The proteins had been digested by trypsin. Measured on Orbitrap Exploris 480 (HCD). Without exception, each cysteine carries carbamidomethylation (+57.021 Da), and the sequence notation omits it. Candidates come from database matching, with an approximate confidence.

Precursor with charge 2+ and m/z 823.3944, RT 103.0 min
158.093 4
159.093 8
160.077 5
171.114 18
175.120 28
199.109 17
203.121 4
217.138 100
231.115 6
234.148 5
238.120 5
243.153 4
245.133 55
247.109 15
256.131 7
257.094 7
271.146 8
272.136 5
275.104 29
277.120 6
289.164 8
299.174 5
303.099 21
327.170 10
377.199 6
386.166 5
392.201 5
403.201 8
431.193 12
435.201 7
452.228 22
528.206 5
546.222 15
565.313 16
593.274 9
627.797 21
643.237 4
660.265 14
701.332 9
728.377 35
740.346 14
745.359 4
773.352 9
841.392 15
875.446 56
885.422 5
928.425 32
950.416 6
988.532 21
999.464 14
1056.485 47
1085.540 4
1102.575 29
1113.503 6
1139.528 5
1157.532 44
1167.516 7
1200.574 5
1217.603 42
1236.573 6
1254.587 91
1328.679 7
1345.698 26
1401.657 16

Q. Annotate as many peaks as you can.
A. {"158.093": "y1-NH3", "171.114": "PT-CO internal", "175.120": "y1", "199.109": "PT internal", "217.138": "a2", "238.120": "PTG-H2O internal", "245.133": "b2", "256.131": "PTG internal", "327.170": "PTGA internal", "377.199": "y3", "392.201": "b3", "403.201": "FPTG internal", "593.274": "y5", "627.797": "y12(2+)", "701.332": "y13(2+)", "740.346": "y6", "841.392": "y7", "928.425": "y8", "999.464": "y9", "1056.485": "y10", "1139.528": "y11-H2O", "1157.532": "y11", "1236.573": "y12-H2O", "1254.587": "y12", "1401.657": "y13"}

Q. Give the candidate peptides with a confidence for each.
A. MIFPTGASTFSEAMR
Conf.: 0.99

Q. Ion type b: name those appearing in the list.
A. b2 and b3.

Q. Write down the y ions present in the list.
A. y1, y3, y5, y6, y7, y8, y9, y10, y11, y12 and y13.

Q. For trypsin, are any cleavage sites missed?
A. No site was missed.

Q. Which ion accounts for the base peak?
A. m/z 217.138, ion a2, the first 2 residues (MI), charge 1+, minus CO.